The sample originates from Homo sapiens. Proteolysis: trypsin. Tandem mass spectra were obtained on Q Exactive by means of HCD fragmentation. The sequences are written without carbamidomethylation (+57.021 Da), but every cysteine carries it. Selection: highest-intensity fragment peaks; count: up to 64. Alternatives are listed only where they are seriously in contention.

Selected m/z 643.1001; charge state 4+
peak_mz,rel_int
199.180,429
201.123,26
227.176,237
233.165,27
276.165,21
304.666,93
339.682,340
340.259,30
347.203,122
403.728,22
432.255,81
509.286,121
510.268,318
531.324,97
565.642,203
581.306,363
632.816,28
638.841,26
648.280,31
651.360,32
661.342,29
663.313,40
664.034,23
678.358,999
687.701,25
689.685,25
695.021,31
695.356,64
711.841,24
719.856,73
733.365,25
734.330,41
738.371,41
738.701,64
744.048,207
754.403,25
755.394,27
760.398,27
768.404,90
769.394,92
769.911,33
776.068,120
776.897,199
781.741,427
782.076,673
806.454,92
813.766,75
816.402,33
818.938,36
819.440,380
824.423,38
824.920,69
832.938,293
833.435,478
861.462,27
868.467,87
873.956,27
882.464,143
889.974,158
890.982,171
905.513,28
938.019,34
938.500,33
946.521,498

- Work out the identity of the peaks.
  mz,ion
276.165,y2
347.203,y3
510.268,y4
581.306,y5
678.358,y6
339.682,y6^2
806.454,y7
403.728,y7^2
905.513,y8
769.911,y13^2
565.642,y14^3
695.021,y17^3
744.048,y18^3
781.741,y19^3
819.440,y20^3
227.176,b2
340.259,b3
651.360,b10^2
768.404,b12^2
832.938,b13^2
882.464,b14^2
946.521,b15^2
661.342,y6-NH3
824.423,b13-NH3^2
873.956,b14-NH3^2
938.019,b15-NH3^2
199.180,a2
638.841,p-NH3^4
695.356,y17^3 iso1
782.076,y19^3 iso1
824.920,b13-NH3^2 iso1
833.435,b13^2 iso1

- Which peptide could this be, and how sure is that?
  - LLIFWSDRRNPHEVKPAYATR (prob. 0.99)